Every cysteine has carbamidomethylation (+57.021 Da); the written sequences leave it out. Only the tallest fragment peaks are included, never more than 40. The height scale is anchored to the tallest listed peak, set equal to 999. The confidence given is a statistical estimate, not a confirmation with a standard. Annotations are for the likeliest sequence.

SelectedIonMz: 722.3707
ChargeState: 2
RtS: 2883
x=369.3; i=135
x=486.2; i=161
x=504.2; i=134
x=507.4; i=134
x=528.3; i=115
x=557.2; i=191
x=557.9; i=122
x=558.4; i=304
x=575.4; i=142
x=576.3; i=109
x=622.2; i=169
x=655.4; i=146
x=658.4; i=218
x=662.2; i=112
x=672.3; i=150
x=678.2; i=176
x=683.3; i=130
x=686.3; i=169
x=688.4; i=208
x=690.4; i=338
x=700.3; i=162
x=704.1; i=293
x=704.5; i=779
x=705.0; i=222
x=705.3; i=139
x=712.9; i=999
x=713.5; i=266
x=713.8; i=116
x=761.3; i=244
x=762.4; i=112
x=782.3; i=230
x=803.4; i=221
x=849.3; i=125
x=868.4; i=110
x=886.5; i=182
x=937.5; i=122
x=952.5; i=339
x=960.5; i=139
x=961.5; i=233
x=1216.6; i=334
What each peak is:
504.2,y4
575.4,y5 +A
688.4,y6 +I
803.4,y7 +D
1216.6,y11
528.3,b5
486.2,y4-H2O
557.2,y5-H2O
558.4,y5-NH3
712.9,prec-H2O^2
Putative IDs:
- VKADNLDIAEAER [99%]
Precursor error: -6.7 ppm
Matched intensity: 32%
Bonds covered: 6 of 12
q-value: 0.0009
Protein match: Intraflagellar transport protein 74 homolog (AB1Y20_008340, A0AB34IUB6)
Protein positions: 316-328
Species: Prymnesium parvum
Precursor neutral mass: 1442.727 Da
Residues the ladder does not order: V1-K2, A3-N5, E10-R13

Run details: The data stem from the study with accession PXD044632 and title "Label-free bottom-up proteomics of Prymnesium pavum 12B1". In terms of species, the sample is from Prymnesium parvum. The sample: strain: 12B1; material: lyophilized cell pellet; extract: tryptic peptides (urea/SDS lysate). Proteins were subjected to digestion with trypsin. Mass spectrometer: Orbitrap Fusion. Fragmentation method: CID. The fragment scans are low resolution (about ±0.5 m/z).